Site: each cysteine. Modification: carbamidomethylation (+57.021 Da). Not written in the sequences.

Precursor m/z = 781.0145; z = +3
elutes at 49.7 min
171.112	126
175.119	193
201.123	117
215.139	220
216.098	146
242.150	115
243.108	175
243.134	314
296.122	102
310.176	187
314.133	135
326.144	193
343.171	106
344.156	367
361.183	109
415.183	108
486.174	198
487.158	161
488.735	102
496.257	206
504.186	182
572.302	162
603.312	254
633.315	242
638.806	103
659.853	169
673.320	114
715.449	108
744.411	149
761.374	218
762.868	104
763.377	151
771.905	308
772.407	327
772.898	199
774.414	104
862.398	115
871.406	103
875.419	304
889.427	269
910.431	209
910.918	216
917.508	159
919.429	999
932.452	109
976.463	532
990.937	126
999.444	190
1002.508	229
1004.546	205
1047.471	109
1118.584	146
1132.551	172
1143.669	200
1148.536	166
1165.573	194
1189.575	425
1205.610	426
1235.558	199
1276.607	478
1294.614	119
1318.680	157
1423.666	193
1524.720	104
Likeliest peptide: AGNTCPSETFSGGVTNGAHWYK
Confidence in the match: near certain
Other candidates: none in contention
Share of listed intensity explained: 53%
Backbone bonds with an ion: 14 of 21
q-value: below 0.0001
Protein match: Peptidase M14 domain-containing protein (A0A7M7QXF9)
Protein's organism: Nasonia vitripennis
Residues whose order the peaks leave open: A1-N3, P6-E8, G13-V14, G17-A18, Y21-K22
Assigned peaks: 919.429 -> y17^2, 976.463 -> y8, 1276.607 -> y12, 1189.575 -> y11, 344.156 -> b4, 875.419 -> y7, 633.315 -> y4, 761.374 -> y6, 910.918 -> y17-NH3^2, 910.431 -> y17-H2O^2, 496.257 -> y3, 486.174 -> b5-H2O, 326.144 -> b4-H2O, 1423.666 -> y13, 999.444 -> y18^2, 310.176 -> y2, 504.186 -> b5, 243.108 -> b3, 1132.551 -> y10, 487.158 -> b5-NH3, 216.098 -> internal NT, 314.133 -> internal PSE, 990.937 -> y18-NH3^2, 201.123 -> internal VT, 415.183 -> internal PSET, 1524.720 -> y14, 762.868 -> y14^2, 638.806 -> y12^2, 296.122 -> internal PSE-H2O, 488.735 -> y8^2

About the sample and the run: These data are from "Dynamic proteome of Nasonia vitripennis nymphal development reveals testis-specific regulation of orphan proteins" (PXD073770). Sample source (organism): Nasonia vitripennis. Digested with trypsin. The spectra were recorded on Q Exactive HF.